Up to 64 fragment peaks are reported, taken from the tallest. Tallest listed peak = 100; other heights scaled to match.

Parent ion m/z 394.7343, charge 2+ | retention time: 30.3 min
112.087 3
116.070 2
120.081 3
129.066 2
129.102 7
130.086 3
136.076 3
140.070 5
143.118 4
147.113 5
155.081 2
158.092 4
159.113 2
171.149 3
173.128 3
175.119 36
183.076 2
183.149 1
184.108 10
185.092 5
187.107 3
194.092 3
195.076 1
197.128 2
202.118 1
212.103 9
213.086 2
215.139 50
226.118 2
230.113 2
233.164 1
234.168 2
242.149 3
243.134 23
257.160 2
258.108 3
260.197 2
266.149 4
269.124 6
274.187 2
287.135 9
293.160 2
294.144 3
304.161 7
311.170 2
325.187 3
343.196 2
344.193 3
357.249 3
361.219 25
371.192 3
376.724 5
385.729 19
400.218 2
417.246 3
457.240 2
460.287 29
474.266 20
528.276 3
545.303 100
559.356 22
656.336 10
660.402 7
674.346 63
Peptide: QTVVSVR
Match probability: 99%
Elemental formula: C33H61N11O11 | Calculated monoisotopic mass: 787.4552 Da | Matched intensity: 29% | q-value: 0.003 | From protein: Regulator of G-protein signaling 9 (RGS9, O46469) | Organism: Bos taurus | Measured neutral mass: 787.454 Da
Ions assigned: 112.087 is imm(R-NH3), 158.092 is y1-NH3, 175.119 is y1, 202.118 is a2, 212.103 is b2-H2O, 213.086 is b2-NH3, 230.113 is b2, 257.160 is y2-NH3, 274.187 is y2, 311.170 is b3-H2O, 344.193 is y3-NH3, 361.219 is y3, 385.729 is p-H2O 2+, 460.287 is y4, 559.356 is y5, 660.402 is y6

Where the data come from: Organism: Bos taurus. Proteins were proteolysed with trypsin. MS/MS on Orbitrap Exploris 480, fragmentation by HCD.